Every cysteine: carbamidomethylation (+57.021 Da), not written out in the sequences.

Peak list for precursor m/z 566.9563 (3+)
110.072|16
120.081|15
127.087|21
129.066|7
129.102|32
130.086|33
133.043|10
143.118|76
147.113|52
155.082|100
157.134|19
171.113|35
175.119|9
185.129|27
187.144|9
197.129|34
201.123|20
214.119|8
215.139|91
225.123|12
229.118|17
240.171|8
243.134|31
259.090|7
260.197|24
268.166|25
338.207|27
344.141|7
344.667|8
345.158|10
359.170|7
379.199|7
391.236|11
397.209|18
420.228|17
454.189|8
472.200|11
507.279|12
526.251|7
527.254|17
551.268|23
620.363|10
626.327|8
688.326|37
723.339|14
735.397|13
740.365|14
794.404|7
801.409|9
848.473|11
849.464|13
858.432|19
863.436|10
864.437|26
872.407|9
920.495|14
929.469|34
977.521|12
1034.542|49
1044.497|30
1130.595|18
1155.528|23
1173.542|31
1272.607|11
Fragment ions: 147.11 (y1) | 260.20 (y2) | 420.23 (y3) | 551.27 (y4) | 688.33 (y5) | 344.67 (y5++) | 801.41 (y6) | 858.43 (y7) | 929.47 (y8) | 1044.50 (y9) | 1173.54 (y10) | 1272.61 (y11) | 243.13 (b2) | 129.10 (y1-H2O) | 130.09 (y1-NH3) | 1155.53 (y10-H2O) | 225.12 (b2-H2O) | 338.21 (b3-H2O) | 215.14 (a2) | 129.07 (AG internal) | 143.12 (AV-CO internal) | 157.13 (LA-CO internal) | 171.11 (AV internal) | 185.13 (LA internal) | 201.12 (VE-CO internal) | 229.12 (VE internal) | 110.07 (imm. H) | 133.04 (imm. C(cam))
Possible sequences:
  ELLAVEDAGIHMCLK [99%]
PTMs: only the fixed ones; Precursor mass error: -0.6 ppm; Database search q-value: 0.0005; Measured neutral mass: 1697.847 Da; Order not shown by the fragments: E1-L2, L3-A4

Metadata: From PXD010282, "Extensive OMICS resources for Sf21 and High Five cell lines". Species in the dataset: Spodoptera frugiperda and Trichoplusia ni. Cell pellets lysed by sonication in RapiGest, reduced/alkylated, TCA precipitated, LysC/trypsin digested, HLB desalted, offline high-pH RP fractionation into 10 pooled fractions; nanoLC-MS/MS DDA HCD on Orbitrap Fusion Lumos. Sample conditions: strain: Sf21; material: cells; extract: tryptic peptides, high pH reversed-phase prefractionated; method: MaxQuant Andromeda peak list, HCD FTMS. Digestion of the proteins employed trypsin. The peak lists were processed by MaxQuant, which moves fragments of known charge to their 1+ m/z.